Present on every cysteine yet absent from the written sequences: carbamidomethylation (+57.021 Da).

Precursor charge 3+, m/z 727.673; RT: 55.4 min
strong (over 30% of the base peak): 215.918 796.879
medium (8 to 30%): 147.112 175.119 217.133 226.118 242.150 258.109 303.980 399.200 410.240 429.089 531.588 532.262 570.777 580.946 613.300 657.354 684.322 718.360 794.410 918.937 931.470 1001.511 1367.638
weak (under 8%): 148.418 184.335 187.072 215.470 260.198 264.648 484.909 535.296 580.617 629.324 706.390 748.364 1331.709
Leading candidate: ADASPFPGAPMPSASHGPETTR (90%)
Share of listed intensity explained: 26%; Bond coverage: 7 of 21; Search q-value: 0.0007; Protein: Protein transport protein sec16 (SEC16A, F1N6K7); Location: 119-140; Organism: Bos taurus; Measured neutral mass: 2179.997 Da; Residues the ladder does not order: A1-D2, P5-F6, P7-A9, P10-S15, H16-T21
What each peak is: y1 175.119, y7^2 399.200, y13 1367.638, y13^2 684.322, y16^2 796.879, y18^2 918.937, b2 187.072, b3 258.109, int. PGA 226.118

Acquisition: This sample is of Bos taurus origin. Sample conditions: material: hypothalamic arcuate nucleus. The protease here was trypsin. The spectra come from Q Exactive HF, and fragmentation was by HCD.